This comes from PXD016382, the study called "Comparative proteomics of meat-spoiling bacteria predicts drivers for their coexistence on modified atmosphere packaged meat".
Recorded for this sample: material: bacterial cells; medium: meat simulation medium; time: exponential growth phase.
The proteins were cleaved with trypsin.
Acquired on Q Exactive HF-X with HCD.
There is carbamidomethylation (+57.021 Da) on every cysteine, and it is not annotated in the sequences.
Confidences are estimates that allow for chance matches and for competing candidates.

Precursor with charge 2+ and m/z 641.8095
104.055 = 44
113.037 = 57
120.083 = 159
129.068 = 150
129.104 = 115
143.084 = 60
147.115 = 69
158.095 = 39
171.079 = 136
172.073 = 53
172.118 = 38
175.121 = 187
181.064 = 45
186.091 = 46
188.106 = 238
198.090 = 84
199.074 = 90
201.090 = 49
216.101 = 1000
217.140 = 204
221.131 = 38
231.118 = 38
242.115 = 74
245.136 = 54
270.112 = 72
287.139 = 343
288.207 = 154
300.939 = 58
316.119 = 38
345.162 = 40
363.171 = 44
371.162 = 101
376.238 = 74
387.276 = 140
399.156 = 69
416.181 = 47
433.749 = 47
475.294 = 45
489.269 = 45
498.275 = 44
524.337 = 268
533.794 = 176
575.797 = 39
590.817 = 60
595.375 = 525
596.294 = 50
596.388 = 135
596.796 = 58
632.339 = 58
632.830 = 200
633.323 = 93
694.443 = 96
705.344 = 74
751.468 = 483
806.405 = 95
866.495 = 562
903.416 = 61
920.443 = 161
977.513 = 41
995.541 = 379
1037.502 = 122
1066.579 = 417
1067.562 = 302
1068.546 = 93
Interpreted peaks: 147.115: y1 +K; 475.294: y4 +TNL; 705.344: y6 +DD; 806.405: y7 +T; 920.443: y8 +N; 216.101: b2 +NT; 363.171: b3 +F; 129.104: y1-H2O; 903.416: y8-NH3; 198.090: b2-H2O; 199.074: b2-NH3; 345.162: b3-H2O; 188.106: a2; 120.083: imm(F)
Proposed sequence: NTFNTDDTNLK, very strong
Calculated mass: 1281.5837 Da
Share of listed intensity explained: 25%
Observed mass: 1281.604 Da
Residues whose order the peaks leave open: N1-T2, T8-L10
Likely interfering peptide: TNAEDGVAHVIR/2 at m/z 641.34, with 175.121: y1; 287.139: b3; 288.207: y2; 387.276: y3; 416.181: b4; 524.337: y4; 595.375: y5; 694.443: y6; 751.468: y7; 866.495: y8; 995.541: y9; 1066.579: y10